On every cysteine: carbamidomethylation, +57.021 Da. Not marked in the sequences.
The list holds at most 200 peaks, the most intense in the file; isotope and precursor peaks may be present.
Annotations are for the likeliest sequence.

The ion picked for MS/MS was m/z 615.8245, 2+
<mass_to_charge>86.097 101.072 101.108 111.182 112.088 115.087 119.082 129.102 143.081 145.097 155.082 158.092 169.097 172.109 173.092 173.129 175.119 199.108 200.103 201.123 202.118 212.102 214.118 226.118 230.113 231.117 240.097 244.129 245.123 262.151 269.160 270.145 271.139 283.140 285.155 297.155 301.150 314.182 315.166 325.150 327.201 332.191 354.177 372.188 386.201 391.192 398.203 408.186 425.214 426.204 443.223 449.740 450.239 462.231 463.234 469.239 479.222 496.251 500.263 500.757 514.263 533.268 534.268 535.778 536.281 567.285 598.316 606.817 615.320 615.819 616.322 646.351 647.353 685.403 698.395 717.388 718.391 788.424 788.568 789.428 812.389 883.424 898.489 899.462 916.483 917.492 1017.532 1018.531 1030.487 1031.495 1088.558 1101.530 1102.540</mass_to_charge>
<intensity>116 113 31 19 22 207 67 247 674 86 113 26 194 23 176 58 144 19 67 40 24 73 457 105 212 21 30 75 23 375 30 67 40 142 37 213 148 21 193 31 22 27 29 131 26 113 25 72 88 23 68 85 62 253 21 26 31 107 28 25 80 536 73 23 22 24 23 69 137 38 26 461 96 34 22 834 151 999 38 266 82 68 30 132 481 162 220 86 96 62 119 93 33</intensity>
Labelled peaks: 86.097 imm(L/I) | 101.072 imm(Q) | 112.088 imm(R-17) | 115.087 a2 | 143.081 b2 | 145.097 int. AT-28 | 155.082 int. AT-18 | 158.092 y1-17 | 172.109 int. QA-28 | 173.092 int. AT | 175.119 y1 | 200.103 int. QA | 202.118 int. TQ-28 | 212.102 int. TQ-18 | 214.118 b3 | 226.118 int. AAT-18 | 230.113 int. TQ | 231.117 int. TQ M+1 | 244.129 int. AAT | 245.123 y2-17 | 262.151 y2 | 271.139 int. QAA | 283.140 int. ATQ-18 | 297.155 b4-18 | 301.150 int. ATQ | 315.166 b4 | 327.201 int. AALA | 372.188 int. AATQ | 386.201 y8-17^2 | 391.192 y3 | 425.214 b5-18 | 443.223 b5 | 449.740 y9-18^2 | 450.239 y9-18^2 M+1 | 462.231 y4 | 463.234 y4 M+1 | 496.251 b6-18 | 500.263 y10-18^2 | 500.757 y10-17^2 | 514.263 b6 | 533.268 y5 | 534.268 y5 M+1 | 535.778 y11-18^2 | 536.281 y11-18^2 M+1 | 567.285 b7-18 | 606.817 parent-18^2 | 646.351 y6 | 647.353 y6 M+1 | 717.388 y7 | 718.391 y7 M+1 | 788.424 y8 | 789.428 y8 M+1 | 899.462 y9-17 | 916.483 y9 | 917.492 y9 M+1 | 1017.532 y10 | 1018.531 y10 M+1
Top hit: AAATQAALAAESR - secure
Mods: none; Precursor mass error: -1.6 ppm; Explained intensity: 83%; Bond coverage: 11 of 12; From protein: Type I secretion protein CdzB, adaptor (cdzB, A0A0H3C5E3); Residues: 129-141; Neutral mass: 1229.634 Da

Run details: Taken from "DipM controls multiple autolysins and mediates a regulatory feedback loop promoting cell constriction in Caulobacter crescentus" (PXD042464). The sample under study is from Caulobacter vibrioides. Sample details: strain: NA1000 derivative; material: cells; extract: anti-FLAG co-immunoprecipitation after formaldehyde crosslinking. Peptides were produced with trypsin as the protease. Note that the data were acquired on Q Exactive Plus with HCD fragmentation.